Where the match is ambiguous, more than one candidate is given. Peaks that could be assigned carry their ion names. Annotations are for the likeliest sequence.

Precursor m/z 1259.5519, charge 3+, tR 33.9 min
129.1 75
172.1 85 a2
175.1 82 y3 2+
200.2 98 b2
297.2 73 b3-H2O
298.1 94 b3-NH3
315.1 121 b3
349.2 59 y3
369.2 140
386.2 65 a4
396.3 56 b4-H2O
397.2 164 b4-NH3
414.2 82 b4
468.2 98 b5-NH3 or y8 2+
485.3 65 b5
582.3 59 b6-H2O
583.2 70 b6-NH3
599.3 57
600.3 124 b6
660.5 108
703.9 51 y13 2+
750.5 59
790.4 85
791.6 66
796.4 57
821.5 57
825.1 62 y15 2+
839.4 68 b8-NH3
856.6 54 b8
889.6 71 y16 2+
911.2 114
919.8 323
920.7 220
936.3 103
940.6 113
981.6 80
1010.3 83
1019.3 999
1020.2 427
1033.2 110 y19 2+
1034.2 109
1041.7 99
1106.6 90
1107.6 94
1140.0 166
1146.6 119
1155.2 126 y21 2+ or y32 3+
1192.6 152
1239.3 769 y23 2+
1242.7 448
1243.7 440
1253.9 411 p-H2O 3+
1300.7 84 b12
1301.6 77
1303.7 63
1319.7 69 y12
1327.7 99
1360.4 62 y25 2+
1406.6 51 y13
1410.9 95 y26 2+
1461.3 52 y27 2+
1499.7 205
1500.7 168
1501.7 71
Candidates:
#1 QADVADQQTTELPAEN[Deamidated]GETENQSPASEEEKEAKSD (more likely than not, 75%)
#2 QADVADQQTTELPAENGETENQ[Deamidated]SPASEEEKEAKSD (less likely, 10%)
#3 QADVADQQTTELPAENGETEN[Deamidated]QSPASEEEKEAKSD (less likely, 10%)
These differ only in where the modification sits.
Protein: Non-histone chromosomal protein HMG-14 (Hmgn1, P18608) | Location: 62-96 | Organism: Mus musculus | Neutral mass: 3775.634 Da

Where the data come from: The sample is from Mus musculus. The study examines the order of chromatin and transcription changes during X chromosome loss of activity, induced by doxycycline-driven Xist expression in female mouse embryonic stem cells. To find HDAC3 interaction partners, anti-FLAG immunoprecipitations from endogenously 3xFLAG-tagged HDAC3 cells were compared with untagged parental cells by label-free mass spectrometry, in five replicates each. Sample conditions: strain: TX1072 female embryonic stem cell line or derived clone; material: embryonic stem cell nuclear extract; extract: anti-FLAG immunoprecipitation, on-bead digest. The digestion used trypsin. The spectra come from Orbitrap Fusion, and fragmentation was by HCD. Expect fragment mass errors of up to 0.5 m/z.